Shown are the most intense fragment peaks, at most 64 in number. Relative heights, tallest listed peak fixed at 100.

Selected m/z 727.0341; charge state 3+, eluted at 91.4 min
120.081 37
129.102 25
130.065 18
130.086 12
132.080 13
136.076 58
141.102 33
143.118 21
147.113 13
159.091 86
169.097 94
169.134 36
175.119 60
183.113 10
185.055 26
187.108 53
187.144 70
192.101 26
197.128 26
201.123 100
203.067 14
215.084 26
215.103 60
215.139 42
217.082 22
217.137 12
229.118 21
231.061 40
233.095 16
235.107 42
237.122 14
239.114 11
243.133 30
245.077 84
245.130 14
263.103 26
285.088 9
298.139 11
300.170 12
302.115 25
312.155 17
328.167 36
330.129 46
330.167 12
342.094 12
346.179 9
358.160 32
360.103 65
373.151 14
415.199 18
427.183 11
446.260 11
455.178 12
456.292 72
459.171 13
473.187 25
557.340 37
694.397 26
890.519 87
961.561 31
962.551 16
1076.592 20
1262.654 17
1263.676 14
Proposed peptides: {"VDDELMTLWDAPVHTPALR": "99%"}
Theoretical neutral mass: 2178.0779 Da
Precursor error: +1.2 ppm
Explained intensity: 41%
Bonds covered: 11 of 18
Observed mass: 2178.080 Da
Assignments:
mz,ion
890.519,y8
159.091,immonium W
456.292,y4
360.103,int DDE
215.103,b2
175.119,y1
187.108,a2
330.129,b3
557.340,y5
328.167,int LMT-H2O
358.160,int DEL
961.561,y9
694.397,y6
473.187,int DDEL
1076.592,y10
415.199,int LWD
1262.654,y11
373.151,int WDA
459.171,b4
342.094,int DDE-H2O
346.179,int LMT

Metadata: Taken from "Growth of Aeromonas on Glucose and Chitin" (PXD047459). Species in the dataset: Aeromonas bestiarum and Aeromonas rivuli. Sample details: strain: DSM 13956; material: culture supernatant (secretome); medium: M9 minimal medium with amorphous chitin 0.5 g/L. For digestion, trypsin was used. Peptides were fragmented with HCD and the spectra were recorded on Q Exactive HF.